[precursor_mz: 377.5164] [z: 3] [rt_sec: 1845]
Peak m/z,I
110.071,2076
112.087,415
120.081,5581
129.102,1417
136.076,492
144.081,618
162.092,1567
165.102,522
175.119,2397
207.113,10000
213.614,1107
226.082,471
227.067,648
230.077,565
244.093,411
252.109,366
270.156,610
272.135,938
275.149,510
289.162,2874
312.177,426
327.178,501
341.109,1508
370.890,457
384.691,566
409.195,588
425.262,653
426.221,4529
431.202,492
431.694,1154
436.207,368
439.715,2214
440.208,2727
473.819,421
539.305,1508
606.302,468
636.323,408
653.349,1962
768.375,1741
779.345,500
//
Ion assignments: 175.12 is y1 +R | 289.16 is y2 +N | 426.22 is y3 +H | 213.61 is y3++ | 539.31 is y4 +L | 270.16 is y4++ | 653.35 is y5 +N | 327.18 is y5++ | 768.38 is y6 +D | 384.69 is y6++ | 272.14 is y2-NH3 | 409.20 is y3-NH3 | 636.32 is y5-NH3 | 439.72 is y7-H2O++ | 440.21 is y7-NH3++ | 207.11 is a2 | 230.08 is int DN | 244.09 is int QD | 252.11 is int HN | 110.07 is immonium H | 112.09 is immonium R-NH3 | 120.08 is immonium F
Match: SFQDNLHNR
Confidence: 99%
Chemical formula: C47H71N17O16 | Theoretical neutral mass: 1129.5265 Da | Share of listed intensity explained: 78% | Protein's organism: Homo sapiens | Observed mass: 1129.527 Da | Stretches of unproven order: S1-Q3

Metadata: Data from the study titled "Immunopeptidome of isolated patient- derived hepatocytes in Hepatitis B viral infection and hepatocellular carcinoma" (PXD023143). The sample originates from Homo sapiens. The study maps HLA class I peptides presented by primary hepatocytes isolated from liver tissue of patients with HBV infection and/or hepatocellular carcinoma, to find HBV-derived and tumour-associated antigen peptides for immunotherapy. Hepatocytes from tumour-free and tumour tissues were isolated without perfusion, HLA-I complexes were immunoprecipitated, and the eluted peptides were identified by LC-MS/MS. Protease treatment was omitted before the peptides were measured. Instrument: Orbitrap Fusion Lumos; fragmentation: HCD.